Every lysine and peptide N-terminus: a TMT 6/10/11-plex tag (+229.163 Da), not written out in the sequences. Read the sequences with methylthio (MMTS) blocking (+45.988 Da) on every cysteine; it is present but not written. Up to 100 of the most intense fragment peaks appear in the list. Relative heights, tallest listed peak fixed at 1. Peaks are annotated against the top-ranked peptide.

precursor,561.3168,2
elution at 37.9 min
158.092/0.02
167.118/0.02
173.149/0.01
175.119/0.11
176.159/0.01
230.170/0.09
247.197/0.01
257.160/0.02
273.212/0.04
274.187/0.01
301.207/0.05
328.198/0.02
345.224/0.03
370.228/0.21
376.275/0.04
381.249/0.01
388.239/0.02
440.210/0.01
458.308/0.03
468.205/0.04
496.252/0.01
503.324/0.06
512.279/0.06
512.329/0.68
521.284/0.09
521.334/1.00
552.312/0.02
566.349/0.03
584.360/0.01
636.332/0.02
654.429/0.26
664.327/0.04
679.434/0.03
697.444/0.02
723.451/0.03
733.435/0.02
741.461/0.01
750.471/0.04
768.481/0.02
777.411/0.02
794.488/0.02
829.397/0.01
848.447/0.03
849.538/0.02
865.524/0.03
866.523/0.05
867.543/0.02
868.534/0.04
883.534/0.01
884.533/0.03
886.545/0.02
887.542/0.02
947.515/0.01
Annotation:
y1-NH3	158.092
y1	175.119
tag ion	230.170
y2-NH3	257.160
a1	273.212
y2	274.187
b1	301.207
y3-NH3	328.198
y3	345.224
b2-H3PO4	370.228
int PVLA	381.249
a2	440.210
y4	458.308
b2	468.205
p-H3PO4++	512.329
p-H2O++	552.312
b4-H3PO4	566.349
a4	636.332
y6	654.429
b4	664.327
b5-H3PO4	679.434
y7-H3PO4	723.451
b6-H3PO4	750.471
b5	777.411
b6	848.447
b7-H3PO4	849.538
b7	947.515
Candidate: AS[Phospho]PVLAVR (near certain)
Theoretical neutral mass: 1120.6209 Da | Precursor mass error: -1.6 ppm | Bond coverage: 6 of 7 | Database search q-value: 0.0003 | Species: Mus musculus | Order taken from the database: P3-V4

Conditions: The biological source of the sample is Mus musculus. Experimental condition: strain: C57BL/6J; material: quadriceps muscle; extract: TiO2 phosphopeptide enrichment (acetyl-lysine flow-through); sex: female; mixed groups: young, aged, aged + Corylin, pooled reference. Proteolysis was carried out with trypsin. MS used: Orbitrap Fusion Lumos.